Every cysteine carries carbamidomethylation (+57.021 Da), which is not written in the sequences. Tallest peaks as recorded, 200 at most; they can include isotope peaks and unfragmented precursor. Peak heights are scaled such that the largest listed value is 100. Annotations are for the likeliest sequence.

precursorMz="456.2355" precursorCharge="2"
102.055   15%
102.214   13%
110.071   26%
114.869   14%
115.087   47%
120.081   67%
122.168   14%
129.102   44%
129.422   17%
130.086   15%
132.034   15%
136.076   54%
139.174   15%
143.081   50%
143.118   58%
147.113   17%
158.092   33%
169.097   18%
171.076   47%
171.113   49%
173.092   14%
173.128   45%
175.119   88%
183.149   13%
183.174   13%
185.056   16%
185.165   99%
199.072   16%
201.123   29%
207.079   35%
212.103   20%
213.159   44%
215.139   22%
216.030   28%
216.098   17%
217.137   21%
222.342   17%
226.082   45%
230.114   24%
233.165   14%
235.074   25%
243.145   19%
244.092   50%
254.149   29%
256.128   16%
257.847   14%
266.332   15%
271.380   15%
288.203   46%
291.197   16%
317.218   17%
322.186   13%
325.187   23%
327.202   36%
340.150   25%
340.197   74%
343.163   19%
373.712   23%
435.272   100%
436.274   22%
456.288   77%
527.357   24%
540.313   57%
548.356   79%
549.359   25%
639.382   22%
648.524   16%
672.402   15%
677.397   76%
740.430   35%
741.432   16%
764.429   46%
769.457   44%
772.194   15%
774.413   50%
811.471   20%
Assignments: 175.119 y1, 288.203 y2, 435.272 y3, 548.356 y4, 677.397 y5, 764.429 y6, 235.074 b2, 158.092 y1-NH3, 373.712 y6-H2O^2, 171.076 b2-CH4SO, 207.079 a2, 102.055 immonium E, 120.081 immonium F, 436.274 y3+i, 549.359 y4+i
Candidate peptides:
1. M[Oxidation]SELFLR, probability 99%
Elemental formula: C40H66N10O12S
Monoisotopic mass: 910.4582 Da
Intensity explained: 30%
Bonds covered: 6 of 6
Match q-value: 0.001
Organism: Mycobacterium tuberculosis

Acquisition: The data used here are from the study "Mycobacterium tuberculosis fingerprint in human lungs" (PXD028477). The study covers Homo sapiens and Mycobacterium tuberculosis H37Rv. The sample: material: exhaled breath condensate; extract: total protein, trypsin digest. The protease here was trypsin. Tandem mass spectra were obtained on Q Exactive HF-X.